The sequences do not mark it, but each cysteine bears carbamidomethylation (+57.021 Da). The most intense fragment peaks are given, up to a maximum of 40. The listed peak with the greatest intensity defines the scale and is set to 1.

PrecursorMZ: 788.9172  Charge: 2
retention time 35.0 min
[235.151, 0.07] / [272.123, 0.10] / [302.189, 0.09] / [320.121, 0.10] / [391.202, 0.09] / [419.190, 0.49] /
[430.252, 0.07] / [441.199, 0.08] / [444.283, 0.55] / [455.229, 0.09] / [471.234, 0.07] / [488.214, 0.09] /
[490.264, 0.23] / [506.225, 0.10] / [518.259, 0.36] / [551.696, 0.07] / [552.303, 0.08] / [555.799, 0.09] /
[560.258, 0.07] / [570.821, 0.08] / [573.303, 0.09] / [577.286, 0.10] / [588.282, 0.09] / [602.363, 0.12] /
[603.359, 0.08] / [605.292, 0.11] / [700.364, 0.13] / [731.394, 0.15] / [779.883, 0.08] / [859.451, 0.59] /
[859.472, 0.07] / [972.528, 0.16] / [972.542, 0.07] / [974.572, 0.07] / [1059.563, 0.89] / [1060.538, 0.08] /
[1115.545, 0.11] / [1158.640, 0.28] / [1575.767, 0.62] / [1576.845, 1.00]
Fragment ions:
- y4+, 444.283
- y7+, 731.394
- y8+, 859.451
- y9+, 972.542
- y10+, 1059.563
- y11+, 1158.640
- b3+, 272.123
- b4+, 419.190
- b5+, 518.259
- b6+, 605.292
- y11-H2O++, 570.821
- b7-H2O+, 700.364
- b11-H2O+, 1115.545
- a5+, 490.264
- int. GDF, 320.121
Candidates, best first:
1) VGDFVSIQESAPISK - 0.99
Theoretical neutral mass: 1575.8144 Da
Error: +3.4 ppm
Share of listed intensity explained: 54%
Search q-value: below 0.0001
Protein: Small ribosomal subunit protein uS17 (rpsQ, Q57CR7)
Location: 53-67
Organism: Brucella abortus
Observed mass: 1575.820 Da

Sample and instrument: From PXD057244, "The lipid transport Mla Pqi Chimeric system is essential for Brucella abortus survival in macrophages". Sample from Brucella abortus. Experimental condition: material: cell lysate; extract: Strep-tag affinity pull-down of MpcA (MagStrep XT beads). The digestion used trypsin. The instrument used was timsTOF Pro.